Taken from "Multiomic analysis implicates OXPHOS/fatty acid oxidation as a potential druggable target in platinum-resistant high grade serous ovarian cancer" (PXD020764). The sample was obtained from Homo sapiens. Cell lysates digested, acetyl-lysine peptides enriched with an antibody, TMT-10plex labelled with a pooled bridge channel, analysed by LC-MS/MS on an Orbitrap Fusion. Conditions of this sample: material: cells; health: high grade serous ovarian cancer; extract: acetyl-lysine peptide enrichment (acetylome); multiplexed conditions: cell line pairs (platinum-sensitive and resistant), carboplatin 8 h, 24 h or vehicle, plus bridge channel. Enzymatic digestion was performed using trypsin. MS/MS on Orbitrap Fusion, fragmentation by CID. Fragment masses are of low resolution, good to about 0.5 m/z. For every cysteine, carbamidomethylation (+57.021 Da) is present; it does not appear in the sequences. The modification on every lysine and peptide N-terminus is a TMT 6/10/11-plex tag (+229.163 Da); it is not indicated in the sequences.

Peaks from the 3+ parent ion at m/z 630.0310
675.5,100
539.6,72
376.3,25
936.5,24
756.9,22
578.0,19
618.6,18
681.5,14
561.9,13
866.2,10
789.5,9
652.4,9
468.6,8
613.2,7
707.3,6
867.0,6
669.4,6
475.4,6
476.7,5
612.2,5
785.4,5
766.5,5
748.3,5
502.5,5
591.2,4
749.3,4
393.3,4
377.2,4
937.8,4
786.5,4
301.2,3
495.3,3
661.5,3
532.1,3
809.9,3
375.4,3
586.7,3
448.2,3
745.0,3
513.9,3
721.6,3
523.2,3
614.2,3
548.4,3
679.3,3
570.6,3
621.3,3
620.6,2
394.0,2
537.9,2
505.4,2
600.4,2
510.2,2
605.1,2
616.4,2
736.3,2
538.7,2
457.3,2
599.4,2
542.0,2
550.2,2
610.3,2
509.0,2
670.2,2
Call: GELFLFWNLYK
Match confidence: 0.99
PTMs: only the fixed ones | Molecular formula: C89[13C]8H140N16[15N]2O20 | Species: Homo sapiens | Neutral mass: 1887.071 Da
Ion assignments: y1 376.3, y1+i 377.2, y5^2 476.7, y2 539.6, b7^2 561.9, b8^2 618.6, y3 652.4, b9^2 675.5, b10^2 756.9, y4 766.5, b5 789.5, b6 936.5